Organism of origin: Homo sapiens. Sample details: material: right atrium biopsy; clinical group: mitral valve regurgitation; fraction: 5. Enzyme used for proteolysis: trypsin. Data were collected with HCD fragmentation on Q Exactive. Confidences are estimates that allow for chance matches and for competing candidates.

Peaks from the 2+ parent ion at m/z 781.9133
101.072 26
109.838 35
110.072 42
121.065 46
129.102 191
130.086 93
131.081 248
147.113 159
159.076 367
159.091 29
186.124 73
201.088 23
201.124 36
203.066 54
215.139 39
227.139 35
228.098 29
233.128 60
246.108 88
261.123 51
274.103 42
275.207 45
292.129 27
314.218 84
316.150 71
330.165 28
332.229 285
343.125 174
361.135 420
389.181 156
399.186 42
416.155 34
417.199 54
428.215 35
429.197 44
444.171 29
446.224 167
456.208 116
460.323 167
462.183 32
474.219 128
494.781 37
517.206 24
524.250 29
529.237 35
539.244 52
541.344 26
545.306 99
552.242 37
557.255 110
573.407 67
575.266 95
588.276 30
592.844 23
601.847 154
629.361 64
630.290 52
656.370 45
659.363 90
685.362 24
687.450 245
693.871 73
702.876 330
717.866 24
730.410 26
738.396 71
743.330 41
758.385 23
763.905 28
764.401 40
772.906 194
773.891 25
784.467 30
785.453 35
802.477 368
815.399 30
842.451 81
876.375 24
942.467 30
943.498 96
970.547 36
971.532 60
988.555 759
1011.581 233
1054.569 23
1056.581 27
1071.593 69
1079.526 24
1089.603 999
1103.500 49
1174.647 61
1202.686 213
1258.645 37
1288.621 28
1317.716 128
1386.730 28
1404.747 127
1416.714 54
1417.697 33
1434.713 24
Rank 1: SASDLTWDNLKGKK
Confidence in the match: 99%
Calculated monoisotopic mass: 1561.8100 Da
Precursor mass error: +1.3 ppm
Intensity explained: 80%
Bonds covered: 13 of 13
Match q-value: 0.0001
Measured neutral mass: 1561.812 Da
Peak annotations: 129.10: y1-H2O, 130.09: y1-NH3, 131.08: a2, 147.11: y1, 159.08: b2, 159.09: imm(W), 186.12: internal-KG, 203.07: internal-SD, 215.14: internal-LT, 228.10: b3-H2O, 246.11: b3, 274.10: internal-ASD, 275.21: y2, 314.22: y3-H2O, 316.15: internal-SDL, 330.17: internal-DLT, 332.23: y3, 343.13: b4-H2O, 361.14: b4, 416.16: internal-WDN, 417.20: internal-SDLT, 446.22: a5, 456.21: b5-H2O, 460.32: y4, 474.22: b5, 494.78: y8++, 517.21: internal-TWDN, 529.24: internal-WDNL, 545.31: y9++, 557.26: b6-H2O, 573.41: y5, 575.27: b6, 592.84: y10-H2O++, 601.85: y10++, 659.36: y11++, 687.45: y6, 693.87: y12-H2O++, 702.88: y12++, 738.40: y13++, 743.33: b7-H2O, 772.91: p-H2O++, 784.47: y7-H2O, 785.45: y7-NH3, 802.48: y7, 876.38: b8, 970.55: y8-H2O, 971.53: y8-NH3, 988.56: y8, 1071.59: y9-H2O, 1089.60: y9, 1103.50: b10, 1202.69: y10, 1288.62: b12, 1317.72: y11, 1386.73: y12-H2O, 1404.75: y12, 1416.71: b13
Another precursor seems to contribute: PYQYPALTPEQKK, charge 2, m/z 781.91; its peaks: 261.12: b2, 389.18: b3, 552.24: b4, 629.36: y5, 730.41: y6, 1011.58: y9, 1174.65: y10